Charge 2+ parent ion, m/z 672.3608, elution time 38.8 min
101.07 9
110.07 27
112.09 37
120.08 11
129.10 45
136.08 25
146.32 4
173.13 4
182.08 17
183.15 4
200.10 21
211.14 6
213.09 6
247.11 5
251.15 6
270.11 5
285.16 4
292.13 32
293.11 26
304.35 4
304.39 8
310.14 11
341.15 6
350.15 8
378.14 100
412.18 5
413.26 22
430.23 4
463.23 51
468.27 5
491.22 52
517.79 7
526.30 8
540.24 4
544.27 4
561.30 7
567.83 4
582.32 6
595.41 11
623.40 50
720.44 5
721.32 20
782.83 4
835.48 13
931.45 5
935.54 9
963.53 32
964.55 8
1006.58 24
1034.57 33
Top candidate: RQKPLPDGAAQY, 99%
Modified residues: none
From protein: WD and tetratricopeptide repeats protein 1 (WDTC1, Q8N5D0)
Precursor neutral mass: 1342.707 Da
Peak annotations: 101.07: immonium Q | 112.09: immonium R-NH3 | 136.08: immonium Y | 182.08: y1+ | 200.10: internal GAA | 270.11: internal PDG | 285.16: b2+ | 292.13: y2-H2O+ | 293.11: y2-NH3+ | 310.14: y2+ | 412.18: internal PDGAA | 413.26: b3+ | 517.79: b10++ | 540.24: internal PDGAAQ | 595.41: a5+ | 623.40: b5+ | 720.44: b6+ | 721.32: y7+ | 835.48: b7+ | 931.45: y9+ | 935.54: a9+ | 963.53: b9+ | 1006.58: a10+ | 1034.57: b10+

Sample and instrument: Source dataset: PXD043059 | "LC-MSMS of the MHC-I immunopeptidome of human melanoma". Species sampled: Homo sapiens. Sample conditions: extract: MHC class I immunoprecipitated peptides. Protease: none. Recorded on orbitrap.